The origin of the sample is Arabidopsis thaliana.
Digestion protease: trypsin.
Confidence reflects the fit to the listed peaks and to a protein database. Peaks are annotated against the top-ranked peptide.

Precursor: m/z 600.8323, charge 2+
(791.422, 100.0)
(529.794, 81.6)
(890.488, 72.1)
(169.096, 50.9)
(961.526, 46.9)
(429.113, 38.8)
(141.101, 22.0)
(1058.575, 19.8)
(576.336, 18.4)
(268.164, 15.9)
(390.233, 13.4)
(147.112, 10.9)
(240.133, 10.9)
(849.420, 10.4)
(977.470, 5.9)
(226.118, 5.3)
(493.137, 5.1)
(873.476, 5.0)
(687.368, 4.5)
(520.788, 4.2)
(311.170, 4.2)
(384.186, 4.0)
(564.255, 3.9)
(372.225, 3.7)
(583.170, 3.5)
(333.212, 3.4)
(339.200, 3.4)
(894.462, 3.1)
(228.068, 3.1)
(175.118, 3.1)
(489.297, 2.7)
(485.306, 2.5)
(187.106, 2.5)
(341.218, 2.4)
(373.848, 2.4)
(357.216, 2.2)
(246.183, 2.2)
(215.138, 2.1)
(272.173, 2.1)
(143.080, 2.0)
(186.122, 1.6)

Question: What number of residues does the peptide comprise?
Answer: 13 amino acid residues.

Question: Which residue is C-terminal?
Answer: K = lysine.

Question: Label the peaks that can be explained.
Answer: y1 = 147.112 | y2 = 246.183 | y3 = 333.212 | y4 = 390.233 | y5 = 489.297 | y6 = 576.336 | y8 = 791.422 | y9 = 890.488 | y10 = 961.526 | y11 = 1058.575 | y11++ = 529.794 | b2 = 143.080 | b3 = 240.133 | b4 = 311.170 | y4-H2O = 372.225 | y7-NH3 = 687.368 | y11-H2O++ = 520.788 | internal-AP-CO = 141.101 | internal-AP = 169.096 | internal-VS = 187.106 | internal-PAV = 268.164 | internal-APAV = 339.200

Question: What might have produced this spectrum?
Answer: AAPAVSQSVGSVK
Estimated confidence: 99%

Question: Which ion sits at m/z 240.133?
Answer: Peak at m/z 240.133, assigned b3: the first 3 residues (AAP), charge 1+.

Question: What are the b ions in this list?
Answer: b2, b3 and b4.

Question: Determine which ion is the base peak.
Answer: m/z 791.422 is identified as y8, representing the last 8 residues (SQSVGSVK), charge 1+.

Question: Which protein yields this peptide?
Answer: Flowering time control protein FCA (FCA, O04425), residues 582 to 594; number of other genes with the same peptide: 3.